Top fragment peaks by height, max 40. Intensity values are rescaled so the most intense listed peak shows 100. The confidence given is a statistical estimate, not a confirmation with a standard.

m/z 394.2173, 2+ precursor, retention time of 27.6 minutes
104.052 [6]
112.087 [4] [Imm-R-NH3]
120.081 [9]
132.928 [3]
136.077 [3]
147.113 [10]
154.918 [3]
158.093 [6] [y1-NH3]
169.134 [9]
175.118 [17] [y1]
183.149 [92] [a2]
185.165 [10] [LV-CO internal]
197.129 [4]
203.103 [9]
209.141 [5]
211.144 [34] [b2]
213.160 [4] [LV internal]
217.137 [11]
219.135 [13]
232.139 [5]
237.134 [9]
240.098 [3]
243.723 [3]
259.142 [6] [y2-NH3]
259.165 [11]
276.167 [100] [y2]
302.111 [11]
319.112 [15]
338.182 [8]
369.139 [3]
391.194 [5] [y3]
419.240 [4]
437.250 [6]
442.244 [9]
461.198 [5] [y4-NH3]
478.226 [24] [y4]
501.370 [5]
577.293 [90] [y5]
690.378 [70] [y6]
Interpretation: PLVSDTR
Conf.: very high
Chemical formula: C33H58N10O12
Theoretical neutral mass: 786.4236 Da
Mass error: -4.5 ppm
Intensity explained: 73%
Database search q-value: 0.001
Peptide ends: one end was not made by the enzyme

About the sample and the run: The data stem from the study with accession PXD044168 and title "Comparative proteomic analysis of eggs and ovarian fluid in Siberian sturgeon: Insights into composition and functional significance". The biological source of the sample is Acipenser baerii. Digest: trypsin. What were the spectra measured on? Orbitrap Exploris 480.